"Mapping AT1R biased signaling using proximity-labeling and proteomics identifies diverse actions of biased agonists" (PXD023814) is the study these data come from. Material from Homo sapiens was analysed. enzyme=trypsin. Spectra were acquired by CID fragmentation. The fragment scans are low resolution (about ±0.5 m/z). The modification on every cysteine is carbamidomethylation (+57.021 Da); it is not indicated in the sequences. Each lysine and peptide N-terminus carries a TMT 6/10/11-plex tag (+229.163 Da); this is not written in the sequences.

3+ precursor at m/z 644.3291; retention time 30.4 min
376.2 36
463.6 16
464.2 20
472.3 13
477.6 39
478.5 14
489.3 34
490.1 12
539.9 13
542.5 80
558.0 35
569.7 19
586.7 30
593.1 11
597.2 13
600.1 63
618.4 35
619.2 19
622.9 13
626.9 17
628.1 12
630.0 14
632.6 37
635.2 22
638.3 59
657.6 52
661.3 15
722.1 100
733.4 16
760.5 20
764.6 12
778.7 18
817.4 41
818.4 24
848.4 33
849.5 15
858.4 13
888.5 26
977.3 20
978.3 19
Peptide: WMNVGHEDDELK 0.99
Monoisotopic mass: 1929.9660 Da
Error: -0.3 ppm
Intensity explained: 70%
Taxon: Homo sapiens
Precursor neutral mass: 1929.965 Da
Stretches of unproven order: W1-N3
Peak labels: y1 +K at 376.2 | y3 +EL at 618.4 | y4 +D at 733.4 | y5 +D at 848.4 | y7++ +HE at 558.0 | y8++ +G at 586.7 | b3 +WMN at 661.3 | b4 +V at 760.5 | b5 +G at 817.4 | b6++ +H at 477.6 | b7++ +E at 542.5 | b8++ +D at 600.1 | b9++ +D at 657.6 | b10++ +E at 722.1 | b11++ +L at 778.7 | y2-NH3 at 472.3 | y9-H2O++ at 626.9 | y2 or y6++ at 489.3 | parent-H2O+++ at 638.3 | b5 isotope at 818.4 | y5 isotope at 849.5